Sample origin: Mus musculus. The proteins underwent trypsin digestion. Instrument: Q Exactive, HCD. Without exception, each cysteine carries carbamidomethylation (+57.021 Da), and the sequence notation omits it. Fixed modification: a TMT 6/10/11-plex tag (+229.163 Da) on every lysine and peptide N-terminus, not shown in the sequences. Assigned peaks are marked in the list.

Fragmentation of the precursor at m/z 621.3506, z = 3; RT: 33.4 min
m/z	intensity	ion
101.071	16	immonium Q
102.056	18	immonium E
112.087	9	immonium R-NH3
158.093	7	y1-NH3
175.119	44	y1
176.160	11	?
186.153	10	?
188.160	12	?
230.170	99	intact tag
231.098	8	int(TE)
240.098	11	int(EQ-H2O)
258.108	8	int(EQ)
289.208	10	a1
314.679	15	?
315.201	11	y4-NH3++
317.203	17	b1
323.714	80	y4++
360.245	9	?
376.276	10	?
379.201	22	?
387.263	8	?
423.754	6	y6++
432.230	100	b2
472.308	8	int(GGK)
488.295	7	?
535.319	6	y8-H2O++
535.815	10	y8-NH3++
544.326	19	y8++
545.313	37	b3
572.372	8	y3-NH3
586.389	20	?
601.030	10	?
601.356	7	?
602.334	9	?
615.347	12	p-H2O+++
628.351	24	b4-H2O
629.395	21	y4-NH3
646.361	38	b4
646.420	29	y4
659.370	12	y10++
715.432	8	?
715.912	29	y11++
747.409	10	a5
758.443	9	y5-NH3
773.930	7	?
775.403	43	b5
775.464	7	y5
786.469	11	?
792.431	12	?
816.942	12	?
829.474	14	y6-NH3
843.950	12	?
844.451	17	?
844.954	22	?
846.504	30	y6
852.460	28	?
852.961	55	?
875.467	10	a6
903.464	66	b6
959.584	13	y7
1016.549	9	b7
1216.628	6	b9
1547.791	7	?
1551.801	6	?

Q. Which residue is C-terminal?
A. R, that is, arginine.

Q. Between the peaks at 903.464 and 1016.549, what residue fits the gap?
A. Peak-to-peak difference 113.085; matches leucine or isoleucine (L/I), residue mass 113.084.

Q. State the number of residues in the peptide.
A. It contains 13 residues.

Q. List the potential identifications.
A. SDLTEQIAEGGKR
Probability correct: 0.99
Competing matches: none in contention

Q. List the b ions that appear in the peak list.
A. b1, b2, b3, b4, b5, b6, b7 and b9.

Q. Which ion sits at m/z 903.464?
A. The peak at m/z 903.464 is assigned to b6, which represents the first 6 residues (SDLTEQ), charge 1+.